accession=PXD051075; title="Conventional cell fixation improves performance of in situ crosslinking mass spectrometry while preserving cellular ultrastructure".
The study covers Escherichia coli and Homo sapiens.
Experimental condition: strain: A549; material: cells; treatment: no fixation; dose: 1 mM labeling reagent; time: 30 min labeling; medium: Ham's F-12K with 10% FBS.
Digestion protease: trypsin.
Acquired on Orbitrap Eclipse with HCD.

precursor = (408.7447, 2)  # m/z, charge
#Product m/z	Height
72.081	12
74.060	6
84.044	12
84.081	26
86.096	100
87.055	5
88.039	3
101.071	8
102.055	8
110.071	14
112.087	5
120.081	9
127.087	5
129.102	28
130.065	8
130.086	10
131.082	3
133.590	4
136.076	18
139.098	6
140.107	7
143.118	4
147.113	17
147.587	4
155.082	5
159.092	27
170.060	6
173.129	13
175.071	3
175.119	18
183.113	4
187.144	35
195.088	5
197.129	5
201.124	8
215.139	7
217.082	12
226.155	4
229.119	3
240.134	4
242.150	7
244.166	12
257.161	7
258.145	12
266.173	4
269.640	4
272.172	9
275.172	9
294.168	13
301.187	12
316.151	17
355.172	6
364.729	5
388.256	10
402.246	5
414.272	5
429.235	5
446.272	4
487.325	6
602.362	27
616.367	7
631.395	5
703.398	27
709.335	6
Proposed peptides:
  ISEVLQK, very likely
Elemental formula: C36H65N9O12 | Precursor mass error: -0.5 ppm | Observed mass: 815.475 Da | Order not fixed by the main ion series: none
Explained peaks:
imm. V	72.08
imm. E-H2O	84.04
imm. K-NH3	84.08
imm. L/I	86.10
imm. Q	101.07
imm. E	102.06
y1-H2O	129.10
y1-NH3	130.09
y1	147.11
a2	173.13
b2-H2O	183.11
b2	201.12
y4^2	244.17
y2-H2O	257.16
y2-NH3	258.15
y2	275.17
internal SEV	316.15
y3	388.26
b4	429.24
y4	487.33
y5	616.37
y6	703.40